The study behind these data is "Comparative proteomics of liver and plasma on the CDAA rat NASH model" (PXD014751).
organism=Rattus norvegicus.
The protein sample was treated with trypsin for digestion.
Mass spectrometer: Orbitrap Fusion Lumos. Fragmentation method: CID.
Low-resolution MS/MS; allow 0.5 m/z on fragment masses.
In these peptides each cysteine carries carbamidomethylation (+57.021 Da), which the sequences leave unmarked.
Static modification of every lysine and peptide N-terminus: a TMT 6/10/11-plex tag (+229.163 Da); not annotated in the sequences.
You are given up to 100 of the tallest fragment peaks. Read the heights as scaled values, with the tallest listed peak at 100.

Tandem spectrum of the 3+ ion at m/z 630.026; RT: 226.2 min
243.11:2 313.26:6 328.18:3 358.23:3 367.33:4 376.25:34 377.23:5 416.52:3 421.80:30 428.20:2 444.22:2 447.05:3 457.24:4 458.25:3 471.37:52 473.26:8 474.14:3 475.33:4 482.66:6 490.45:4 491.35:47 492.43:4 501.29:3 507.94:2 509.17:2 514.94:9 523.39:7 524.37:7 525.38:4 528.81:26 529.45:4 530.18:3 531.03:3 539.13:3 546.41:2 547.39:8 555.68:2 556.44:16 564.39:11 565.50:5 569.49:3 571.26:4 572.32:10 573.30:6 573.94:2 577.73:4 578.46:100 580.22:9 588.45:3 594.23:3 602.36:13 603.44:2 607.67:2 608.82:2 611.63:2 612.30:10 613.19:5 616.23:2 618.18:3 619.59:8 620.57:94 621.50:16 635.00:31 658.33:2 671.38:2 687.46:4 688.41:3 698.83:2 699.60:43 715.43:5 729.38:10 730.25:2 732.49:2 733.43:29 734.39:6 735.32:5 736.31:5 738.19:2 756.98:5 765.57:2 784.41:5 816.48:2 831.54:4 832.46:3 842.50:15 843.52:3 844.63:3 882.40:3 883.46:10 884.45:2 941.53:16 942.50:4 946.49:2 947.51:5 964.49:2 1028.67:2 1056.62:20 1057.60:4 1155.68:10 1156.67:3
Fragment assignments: 376.25 [y1] | 377.23 [y1 isotope] | 421.80 [b6++] | 471.37 [b7++] | 473.26 [y2-H2O] | 474.14 [y2-H2O isotope] | 491.35 [y2] | 492.43 [y2 isotope] | 514.94 [y7-H2O++] | 528.81 [b8++] | 578.46 [b9++] | 580.22 [y8++] | 602.36 [y3-H2O] | 603.44 [y3-H2O isotope] | 620.57 [y3] | 621.50 [y3 isotope] | 635.00 [b10++] | 658.33 [b4] | 699.60 [b11++] | 715.43 [y4-H2O] | 729.38 [b5] | 730.25 [b5 isotope] | 733.43 [y4] | 734.39 [y4 isotope] | 842.50 [b6] | 843.52 [b6 isotope] | 941.53 [b7] | 942.50 [b7 isotope] | 947.51 [y6] | 1056.62 [b8] | 1057.60 [b8 isotope] | 1155.68 [b9] | 1156.67 [b9 isotope]
Proposed peptides:
1) ADELALVDVLEDK - 0.50
2) ADELALVDVIEDK - 0.50
Mass alone cannot separate the I and L versions.